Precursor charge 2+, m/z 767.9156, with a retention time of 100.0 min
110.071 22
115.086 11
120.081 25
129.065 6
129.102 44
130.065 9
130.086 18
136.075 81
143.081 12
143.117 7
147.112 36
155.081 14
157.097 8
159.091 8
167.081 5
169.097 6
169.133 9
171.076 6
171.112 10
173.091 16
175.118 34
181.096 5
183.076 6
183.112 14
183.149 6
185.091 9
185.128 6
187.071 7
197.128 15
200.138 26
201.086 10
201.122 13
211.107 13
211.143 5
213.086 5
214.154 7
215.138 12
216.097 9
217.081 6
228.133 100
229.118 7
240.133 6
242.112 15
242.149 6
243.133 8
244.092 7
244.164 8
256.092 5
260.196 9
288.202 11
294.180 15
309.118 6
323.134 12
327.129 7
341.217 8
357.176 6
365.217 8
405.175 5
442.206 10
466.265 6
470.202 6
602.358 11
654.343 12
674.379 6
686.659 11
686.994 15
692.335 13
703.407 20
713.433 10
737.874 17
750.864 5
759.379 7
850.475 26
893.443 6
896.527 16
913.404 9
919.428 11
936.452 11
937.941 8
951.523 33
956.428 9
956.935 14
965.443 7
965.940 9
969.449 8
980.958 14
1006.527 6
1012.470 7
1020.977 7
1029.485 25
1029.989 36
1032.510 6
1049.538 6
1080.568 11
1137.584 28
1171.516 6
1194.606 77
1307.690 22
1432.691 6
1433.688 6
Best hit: INIGGETFTSQVIR (confidence 0.99)
PTMs: none
Chemical formula: C67H111N19O22
Precursor mass error: +1.0 ppm
Explained intensity: 34%
Backbone bonds with an ion: 10 of 13
Protein match: Extended synaptotagmin 1 (ESYT1, A0A671Y6R8)
Measured neutral mass: 1533.817 Da
Order not fixed by the main ion series: I1-N2, S10-V12
Peak identities:
imm. F	120.081
y1	175.118
a2	200.138
b2-NH3	211.107
b2	228.133
internal-GGE	244.092
y2	288.202
b3	341.217
internal-IGGE	357.176
y5	602.358
y12^2+	654.343
y6	703.407
y7	850.475
y8	951.523
y9	1080.568
y10	1137.584
y11	1194.606
y12	1307.690

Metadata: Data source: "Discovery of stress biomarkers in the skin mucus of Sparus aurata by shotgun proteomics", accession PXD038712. The sample material stems from Sparus aurata. Sample conditions: material: skin mucus; treatment: hypoxia. Proteolytic enzyme: trypsin. Instrument for these spectra: Q Exactive.